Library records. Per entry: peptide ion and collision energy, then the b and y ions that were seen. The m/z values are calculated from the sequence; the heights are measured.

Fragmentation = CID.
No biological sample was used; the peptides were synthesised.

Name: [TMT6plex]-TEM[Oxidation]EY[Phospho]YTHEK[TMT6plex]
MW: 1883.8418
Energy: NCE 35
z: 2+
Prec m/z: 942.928
#MZ,rel_int,annotation
331.218,17,b1
376.276,100,y1
453.748,9,y5^2+
460.260,81,b2
505.318,67,y2
607.296,18,b3
639.784,7,y7^2+
642.377,87,y3
690.773,8,b8^2+
736.339,40,b4
743.425,58,y4
755.294,16,b9^2+
777.823,20,y9^2+
906.488,82,y5
979.368,18,b5
1142.432,28,b6
1149.518,43,y6
1243.479,15,b7
1278.561,19,y7
1380.538,37,b8
1425.596,29,y8
1509.581,51,b9
1554.639,2,y9

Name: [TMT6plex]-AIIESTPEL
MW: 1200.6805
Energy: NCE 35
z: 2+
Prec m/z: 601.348
#MZ,rel_int,annotation
358.197,69,y3
414.291,2,b2
459.245,3,y4
527.375,4,b3
546.277,3,y5
656.418,6,b4
675.320,1,y6
743.450,4,b5
844.498,100,b6
1070.593,3,b8

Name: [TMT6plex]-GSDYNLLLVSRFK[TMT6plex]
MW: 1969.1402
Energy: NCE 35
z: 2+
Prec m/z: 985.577
#MZ,rel_int,annotation
287.192,2,b1
374.224,7,b2
376.276,31,y1
489.251,100,b3
489.819,18,y6^2+
523.344,21,y2
546.361,3,y7^2+
602.903,4,y8^2+
652.314,12,b4
659.924,5,y9^2+
679.445,10,y3
724.409,14,b11^2+
741.456,73,y10^2+
766.477,89,y4
797.943,8,b12^2+
798.969,10,y11^2+
842.485,4,y12^2+
865.546,40,y5
879.441,54,b6
978.630,12,y6
992.525,38,b7
1091.714,43,y7
1105.609,43,b8
1204.677,49,b9
1291.710,5,b10
1318.841,20,y9
1447.811,10,b11
1481.904,91,y10
1594.879,7,b12
1596.931,7,y11
1683.963,5,y12

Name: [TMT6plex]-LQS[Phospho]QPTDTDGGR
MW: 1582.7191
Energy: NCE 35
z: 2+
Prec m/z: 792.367
#MZ,rel_int,annotation
232.140,2,y2
289.162,72,y3
343.254,19,b1
361.159,2,y7^2+
404.189,10,y4
471.313,18,b2
473.715,13,y9^2+
505.237,100,y5
557.214,6,y10^2+
620.263,17,y6
621.243,7,y11^2+
638.311,4,b3
721.311,46,y7
766.370,32,b4
818.364,65,y8
946.422,26,y9
964.470,8,b6
1079.497,71,b7
1113.421,5,y10
1180.545,9,b8
1295.572,35,b9
1352.593,2,b10
1409.615,10,b11